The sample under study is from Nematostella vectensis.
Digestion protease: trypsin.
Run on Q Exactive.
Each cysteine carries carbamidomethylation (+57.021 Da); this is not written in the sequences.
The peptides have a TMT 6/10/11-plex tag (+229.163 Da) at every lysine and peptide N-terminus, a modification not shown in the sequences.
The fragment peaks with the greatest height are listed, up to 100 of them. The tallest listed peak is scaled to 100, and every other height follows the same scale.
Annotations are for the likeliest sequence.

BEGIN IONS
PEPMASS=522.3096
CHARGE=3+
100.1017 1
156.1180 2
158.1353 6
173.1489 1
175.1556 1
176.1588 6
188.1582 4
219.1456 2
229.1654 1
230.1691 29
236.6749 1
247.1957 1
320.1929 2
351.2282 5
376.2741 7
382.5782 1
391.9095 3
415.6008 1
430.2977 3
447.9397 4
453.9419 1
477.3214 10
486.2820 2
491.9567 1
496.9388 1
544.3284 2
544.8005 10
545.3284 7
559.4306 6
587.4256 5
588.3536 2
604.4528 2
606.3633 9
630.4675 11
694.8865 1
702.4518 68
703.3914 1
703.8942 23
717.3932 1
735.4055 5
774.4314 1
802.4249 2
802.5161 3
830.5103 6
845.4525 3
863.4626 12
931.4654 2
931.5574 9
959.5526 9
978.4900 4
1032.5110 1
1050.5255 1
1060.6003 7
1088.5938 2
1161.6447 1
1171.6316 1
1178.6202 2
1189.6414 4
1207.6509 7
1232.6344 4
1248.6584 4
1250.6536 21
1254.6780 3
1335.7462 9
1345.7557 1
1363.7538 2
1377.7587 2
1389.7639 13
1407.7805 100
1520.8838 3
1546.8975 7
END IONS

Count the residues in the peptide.
7 amino acid residues.

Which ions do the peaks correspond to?
whole tag 230.1691
y1 376.2741
y2 477.3214
b5^2+ 544.8005
a1 559.4306
b1 587.4256
y3-18 588.3536
y3 606.3633
b2 702.4518
y4-18 717.3932
y4 735.4055
a3 802.5161
b3 830.5103
y5-18 845.4525
y5 863.4626
a4 931.5574
b4 959.5526
y6 978.4900
a5 1060.6003
b5 1088.5938
a6 1161.6447
b6-18 1171.6316
b6 1189.6414

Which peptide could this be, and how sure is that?
KDQEETK (confident)

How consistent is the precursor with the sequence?
The computed m/z is 522.3098; the error is therefore -0.4 ppm.

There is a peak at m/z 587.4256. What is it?
At m/z 587.4256 the ion is b1, which denotes the first residue (K), charge 1+.

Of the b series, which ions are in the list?
b1, b2, b3, b4, b5 and b6.

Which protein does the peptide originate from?
Clathrin heavy chain (NEMVEDRAFT_v1g163153, A7RVC0), residues 1622 to 1628.